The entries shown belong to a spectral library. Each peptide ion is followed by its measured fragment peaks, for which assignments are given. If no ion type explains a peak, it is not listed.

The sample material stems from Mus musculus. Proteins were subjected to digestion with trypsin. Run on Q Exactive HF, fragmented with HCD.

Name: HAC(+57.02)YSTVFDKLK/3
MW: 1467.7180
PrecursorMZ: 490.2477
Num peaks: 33
110.072 39 imm(H)
120.081 57 imm(F)
129.103 100 y1-H2O
130.087 18 y1-NH3
133.043 8 imm(C(cam))
136.076 56 imm(Y)
147.113 21 y1
173.129 11 TV-CO internal
181.109 13 a2
201.124 5 TV internal
209.104 36 b2
219.150 15 VF-CO internal
242.187 7 y2-H2O
244.129 29 DK internal
247.145 5 VF internal
260.197 20 y2
301.113 4 b5-H2O^2
351.124 13 b3-H2O
357.214 8 DKL internal
362.172 4 VFD internal
369.134 29 b3
388.292 16 y3
391.198 12 FDK internal
503.320 16 y4
504.203 11 a4
504.282 21 FDKL internal
532.198 22 b4
601.220 15 b5-H2O
619.231 3 b5
650.388 30 y5
702.267 13 b6-H2O
720.279 6 b6
749.459 8 y6
Confidence: 0.99